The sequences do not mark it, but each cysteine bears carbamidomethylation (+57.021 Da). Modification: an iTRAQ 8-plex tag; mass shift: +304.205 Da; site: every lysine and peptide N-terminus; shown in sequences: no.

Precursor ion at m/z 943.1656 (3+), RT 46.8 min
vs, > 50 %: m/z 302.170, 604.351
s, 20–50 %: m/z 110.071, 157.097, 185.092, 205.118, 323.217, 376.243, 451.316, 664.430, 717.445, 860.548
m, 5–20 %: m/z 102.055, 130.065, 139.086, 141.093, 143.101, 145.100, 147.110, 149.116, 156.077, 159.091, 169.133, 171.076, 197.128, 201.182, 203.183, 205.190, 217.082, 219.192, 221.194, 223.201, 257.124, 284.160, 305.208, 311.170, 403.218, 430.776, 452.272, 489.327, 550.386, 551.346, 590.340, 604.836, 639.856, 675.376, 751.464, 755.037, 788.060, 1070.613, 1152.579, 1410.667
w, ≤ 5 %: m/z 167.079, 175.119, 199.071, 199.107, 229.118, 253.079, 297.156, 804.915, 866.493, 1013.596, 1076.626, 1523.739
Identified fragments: y5 = 860.55, b3 = 664.43, y1 = 451.32, b2 = 551.35, b1 = 452.27, b10 = 1410.67, y5++ = 430.78, b4 = 751.46, imm. E = 102.06, y2 = 550.39, int PVN = 311.17, b8 = 1152.58, b5 = 866.49, b11 = 1523.74, y7 = 1076.63
Hits:
#1 FVLSN[Deamidated]GNDEELVESEPVNVK - high, 95%
Mods: deamidation on N5
Formula: C110[13C]14H199N29[15N]2O43
Calculated monoisotopic mass: 2826.4748 Da
Explained intensity: 21%
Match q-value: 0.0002
Species: Penaeus vannamei
Neutral mass: 2826.475 Da
Order not fixed by the main ion series: G6-D8, V12-E13, S14-E15, P16-N18

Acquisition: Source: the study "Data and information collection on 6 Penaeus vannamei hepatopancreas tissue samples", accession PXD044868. Species: Penaeus vannamei. Conditions of this sample: material: hepatopancreas; treatment: white spot syndrome virus infection; time: 12 h post infection. Digestion enzyme: trypsin. The spectra were recorded on Q Exactive HF.